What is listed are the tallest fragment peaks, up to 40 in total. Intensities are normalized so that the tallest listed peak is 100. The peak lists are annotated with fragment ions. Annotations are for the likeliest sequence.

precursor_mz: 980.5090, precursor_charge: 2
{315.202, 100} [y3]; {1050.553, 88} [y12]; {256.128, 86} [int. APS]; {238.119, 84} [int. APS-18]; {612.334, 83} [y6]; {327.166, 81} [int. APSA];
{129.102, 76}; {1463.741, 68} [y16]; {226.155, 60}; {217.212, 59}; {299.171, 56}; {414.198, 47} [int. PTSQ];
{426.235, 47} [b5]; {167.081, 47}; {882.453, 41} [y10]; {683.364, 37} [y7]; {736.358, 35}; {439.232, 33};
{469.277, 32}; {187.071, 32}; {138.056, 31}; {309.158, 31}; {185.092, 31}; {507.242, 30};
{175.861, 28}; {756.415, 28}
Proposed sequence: VAPSAAPTSQPAGAAAPAEPKA
Reliability: 90%
PTMs: none
Monoisotopic mass: 1959.0062 Da
Error: -1.4 ppm
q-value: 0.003
Termini: one end was not made by the enzyme

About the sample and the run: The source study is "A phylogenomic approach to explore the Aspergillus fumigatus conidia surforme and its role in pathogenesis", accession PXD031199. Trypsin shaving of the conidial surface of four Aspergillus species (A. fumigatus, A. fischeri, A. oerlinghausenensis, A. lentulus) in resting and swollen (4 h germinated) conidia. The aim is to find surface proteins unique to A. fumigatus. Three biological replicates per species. Experimental condition: material: conidial surface peptides (trypsin shaving); medium: potato dextrose agar. The digesting enzyme was trypsin. MS instrument: Q Exactive HF.